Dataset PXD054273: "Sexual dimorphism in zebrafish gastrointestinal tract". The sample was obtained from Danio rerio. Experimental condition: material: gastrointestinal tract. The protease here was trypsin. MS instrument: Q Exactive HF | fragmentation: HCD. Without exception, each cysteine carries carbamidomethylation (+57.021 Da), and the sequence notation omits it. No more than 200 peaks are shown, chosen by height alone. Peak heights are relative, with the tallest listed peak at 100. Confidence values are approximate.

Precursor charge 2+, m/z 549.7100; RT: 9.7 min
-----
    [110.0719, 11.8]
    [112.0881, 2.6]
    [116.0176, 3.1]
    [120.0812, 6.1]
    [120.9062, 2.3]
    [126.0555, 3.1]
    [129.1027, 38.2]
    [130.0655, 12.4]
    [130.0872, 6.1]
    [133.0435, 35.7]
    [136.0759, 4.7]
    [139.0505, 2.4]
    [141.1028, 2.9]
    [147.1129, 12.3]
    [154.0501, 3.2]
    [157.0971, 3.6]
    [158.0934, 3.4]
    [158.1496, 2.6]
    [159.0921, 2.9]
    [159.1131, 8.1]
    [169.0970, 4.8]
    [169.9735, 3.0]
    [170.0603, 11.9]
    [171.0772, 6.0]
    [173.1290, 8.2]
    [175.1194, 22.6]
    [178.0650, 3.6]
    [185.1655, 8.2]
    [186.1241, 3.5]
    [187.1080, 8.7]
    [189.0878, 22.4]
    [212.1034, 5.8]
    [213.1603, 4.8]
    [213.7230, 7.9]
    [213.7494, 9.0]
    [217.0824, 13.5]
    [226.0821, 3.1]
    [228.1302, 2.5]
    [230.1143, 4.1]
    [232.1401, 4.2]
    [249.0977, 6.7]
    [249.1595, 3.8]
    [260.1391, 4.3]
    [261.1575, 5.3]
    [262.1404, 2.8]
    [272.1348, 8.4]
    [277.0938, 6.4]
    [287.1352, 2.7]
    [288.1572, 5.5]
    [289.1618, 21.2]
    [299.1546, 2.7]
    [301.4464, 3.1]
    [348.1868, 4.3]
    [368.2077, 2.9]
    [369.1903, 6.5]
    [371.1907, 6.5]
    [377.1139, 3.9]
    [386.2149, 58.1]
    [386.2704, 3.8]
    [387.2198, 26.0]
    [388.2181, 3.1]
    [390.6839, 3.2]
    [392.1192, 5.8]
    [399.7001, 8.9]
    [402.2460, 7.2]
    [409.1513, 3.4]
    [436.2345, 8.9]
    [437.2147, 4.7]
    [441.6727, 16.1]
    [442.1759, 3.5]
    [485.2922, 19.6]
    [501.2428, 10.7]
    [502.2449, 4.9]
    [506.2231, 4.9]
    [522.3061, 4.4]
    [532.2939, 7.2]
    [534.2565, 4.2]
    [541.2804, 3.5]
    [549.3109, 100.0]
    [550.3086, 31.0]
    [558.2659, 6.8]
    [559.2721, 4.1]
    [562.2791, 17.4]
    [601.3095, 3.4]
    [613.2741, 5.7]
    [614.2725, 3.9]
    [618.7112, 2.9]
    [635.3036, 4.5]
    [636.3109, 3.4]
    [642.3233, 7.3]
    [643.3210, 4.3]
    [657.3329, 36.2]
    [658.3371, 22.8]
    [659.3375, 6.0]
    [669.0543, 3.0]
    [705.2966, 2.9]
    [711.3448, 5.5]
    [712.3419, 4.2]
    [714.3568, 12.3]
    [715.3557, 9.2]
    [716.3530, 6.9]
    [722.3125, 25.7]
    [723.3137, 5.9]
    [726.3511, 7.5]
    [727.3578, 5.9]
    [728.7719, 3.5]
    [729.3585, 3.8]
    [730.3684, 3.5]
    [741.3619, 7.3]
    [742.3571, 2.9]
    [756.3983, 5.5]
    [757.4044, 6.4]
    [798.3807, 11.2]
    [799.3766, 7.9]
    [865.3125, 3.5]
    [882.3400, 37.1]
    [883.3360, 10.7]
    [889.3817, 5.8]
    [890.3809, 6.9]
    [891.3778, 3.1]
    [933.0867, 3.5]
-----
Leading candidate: SECCCLGGR (0.99)
Molecular formula: C39H67N15O16S3
Mass error: +0.2 ppm
Share of listed intensity explained: 24%
Cleavages seen: 7 of 8
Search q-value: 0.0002
Observed mass: 1097.405 Da
Order not shown by the fragments: S1-E2
Peak identities: imm(R-NH3) 112.0881; imm(C(cam)) 133.0435; y1-NH3+ 158.0934; y1+ 175.1194; a2+ 189.0878; b2+ 217.0824; y2+ 232.1401; y3-NH3+ 272.1348; y3+ 289.1618; b3+ 377.1139; y4+ 402.2460; y7++ 441.6727; y7++ isotope 442.1759; y5+ 562.2791; y6+ 722.3125; y6+ isotope 723.3137; y7-NH3+ 865.3125; y7+ 882.3400; y7+ isotope 883.3360